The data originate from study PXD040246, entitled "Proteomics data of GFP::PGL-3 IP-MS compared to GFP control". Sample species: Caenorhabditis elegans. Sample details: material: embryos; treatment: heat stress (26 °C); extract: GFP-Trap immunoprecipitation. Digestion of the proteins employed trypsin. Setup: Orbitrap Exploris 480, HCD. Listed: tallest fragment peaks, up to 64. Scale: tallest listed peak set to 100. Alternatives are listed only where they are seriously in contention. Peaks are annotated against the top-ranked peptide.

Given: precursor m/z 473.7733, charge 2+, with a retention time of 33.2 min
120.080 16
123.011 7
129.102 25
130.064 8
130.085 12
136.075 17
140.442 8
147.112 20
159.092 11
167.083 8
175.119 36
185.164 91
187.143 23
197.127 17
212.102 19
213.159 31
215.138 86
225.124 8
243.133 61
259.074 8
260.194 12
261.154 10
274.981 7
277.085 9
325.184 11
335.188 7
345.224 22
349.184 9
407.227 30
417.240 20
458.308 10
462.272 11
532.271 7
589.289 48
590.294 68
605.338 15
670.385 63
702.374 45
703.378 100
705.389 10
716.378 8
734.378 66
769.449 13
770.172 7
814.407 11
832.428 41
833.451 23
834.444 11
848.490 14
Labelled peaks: 175.12: y1 +R, 345.22: y3 +GL, 458.31: y4 +L, 605.34: y5 +M[+15.9949], 734.38: y6 +E, 833.45: y7 +V, 213.16: b2 +LV, 670.39: y6-CH4SO, 716.38: y6-H2O, 769.45: y7-CH4SO, 185.16: a2
Leading candidate: LVEM[+15.9949]LGLR 0.99
PTMs: oxidation on M4
Theoretical neutral mass: 945.5317 Da
Protein: Beta-catenin-like protein 1 N-terminal domain-containing protein (ctnb-1, P91401)
Protein positions: 356-363
Precursor neutral mass: 945.532 Da